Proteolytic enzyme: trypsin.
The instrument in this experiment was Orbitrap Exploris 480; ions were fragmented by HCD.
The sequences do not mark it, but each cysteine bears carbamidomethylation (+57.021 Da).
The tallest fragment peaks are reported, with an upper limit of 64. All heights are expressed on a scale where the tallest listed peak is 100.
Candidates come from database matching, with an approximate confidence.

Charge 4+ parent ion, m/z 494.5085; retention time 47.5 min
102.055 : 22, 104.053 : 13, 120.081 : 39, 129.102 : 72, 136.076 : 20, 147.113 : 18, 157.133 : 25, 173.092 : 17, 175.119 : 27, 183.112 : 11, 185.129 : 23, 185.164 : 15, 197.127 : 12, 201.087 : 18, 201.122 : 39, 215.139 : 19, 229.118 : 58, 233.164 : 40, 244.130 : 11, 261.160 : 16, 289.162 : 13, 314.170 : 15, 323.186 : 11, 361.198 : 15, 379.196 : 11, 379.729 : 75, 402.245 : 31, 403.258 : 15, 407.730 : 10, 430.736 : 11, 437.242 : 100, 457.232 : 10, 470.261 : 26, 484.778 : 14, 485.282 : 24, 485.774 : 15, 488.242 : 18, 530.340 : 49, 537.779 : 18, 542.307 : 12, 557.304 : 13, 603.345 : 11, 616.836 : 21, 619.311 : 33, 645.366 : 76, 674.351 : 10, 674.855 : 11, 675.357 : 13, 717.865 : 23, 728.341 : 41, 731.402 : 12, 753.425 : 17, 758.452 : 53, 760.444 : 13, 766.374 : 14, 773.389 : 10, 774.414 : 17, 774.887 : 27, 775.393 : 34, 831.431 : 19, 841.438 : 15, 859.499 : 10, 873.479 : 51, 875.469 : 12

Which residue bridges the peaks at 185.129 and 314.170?
The two peaks differ by 129.041; this matches glutamate (E), residue mass 129.043.

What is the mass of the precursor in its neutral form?
Neutral mass: 1974.005 Da; formula: (m/z − 1.00728) × 4.

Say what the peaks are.
y1 at 147.113, y6 at 603.345, y7 at 731.402, y8 at 859.499, y11^2+ at 616.836, y12^2+ at 674.351, y13^2+ at 717.865, y14^2+ at 774.887, y15^2+ at 831.431, b2 at 185.129, b3 at 314.170, y1-H2O at 129.102, y10-H2O^2+ at 542.307, y14-NH3^2+ at 766.374, a2 at 157.133, imm(E) at 102.055, imm(M) at 104.053, y12^2+ 13C at 674.855, y12^2+ 13C2 at 675.357, y14^2+ 13C at 775.393

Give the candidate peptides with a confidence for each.
IAELNSDMEIKQAEAGKK
Estimated confidence: 0.99
Probably mixed in: IDLDKLNR, 2+, precursor 493.79. Ions: y1 at 175.119, b2 at 229.118, y2 at 289.162, y3 at 402.245, b4 at 457.232, y4 at 530.340, y5 at 645.366, y6 at 758.452, y7 at 873.479